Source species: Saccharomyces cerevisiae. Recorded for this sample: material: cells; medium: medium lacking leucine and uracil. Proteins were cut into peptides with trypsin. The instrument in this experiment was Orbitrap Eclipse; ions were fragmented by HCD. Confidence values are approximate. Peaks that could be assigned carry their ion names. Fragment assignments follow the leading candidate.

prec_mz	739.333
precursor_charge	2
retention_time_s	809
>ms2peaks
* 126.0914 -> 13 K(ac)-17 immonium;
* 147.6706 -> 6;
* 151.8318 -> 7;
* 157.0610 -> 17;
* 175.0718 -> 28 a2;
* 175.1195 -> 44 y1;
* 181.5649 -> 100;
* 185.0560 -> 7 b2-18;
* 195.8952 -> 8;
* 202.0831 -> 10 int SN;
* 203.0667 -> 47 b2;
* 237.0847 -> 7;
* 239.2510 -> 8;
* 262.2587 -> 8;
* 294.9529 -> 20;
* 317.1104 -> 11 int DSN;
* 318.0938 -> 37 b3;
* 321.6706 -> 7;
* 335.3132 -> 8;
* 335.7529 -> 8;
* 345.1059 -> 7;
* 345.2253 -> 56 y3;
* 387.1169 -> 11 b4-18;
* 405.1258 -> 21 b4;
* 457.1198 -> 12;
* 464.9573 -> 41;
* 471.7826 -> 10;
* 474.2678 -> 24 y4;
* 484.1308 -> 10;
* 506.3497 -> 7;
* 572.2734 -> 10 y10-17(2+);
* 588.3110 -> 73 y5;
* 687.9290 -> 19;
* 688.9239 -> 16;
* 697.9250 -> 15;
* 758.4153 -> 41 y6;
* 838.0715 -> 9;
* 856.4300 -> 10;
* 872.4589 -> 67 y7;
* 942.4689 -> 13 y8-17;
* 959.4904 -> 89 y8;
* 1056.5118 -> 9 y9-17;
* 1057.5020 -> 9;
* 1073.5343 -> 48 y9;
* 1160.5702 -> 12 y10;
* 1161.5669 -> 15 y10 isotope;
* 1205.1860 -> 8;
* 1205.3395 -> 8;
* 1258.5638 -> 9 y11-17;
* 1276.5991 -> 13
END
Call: SDDSNSNK(ac)NEGIR [almost certain, 99%]
Modifications: acetylation on K8
Elemental formula: C56H92N20O27
Theoretical neutral mass: 1476.6441 Da
Matched intensity: 64%
Backbone bonds with an ion: 10 of 12
Protein match: RNA-binding suppressor of PAS kinase protein 1 (RBS1, Q05672)
Residues: 420-432
Observed mass: 1476.651 Da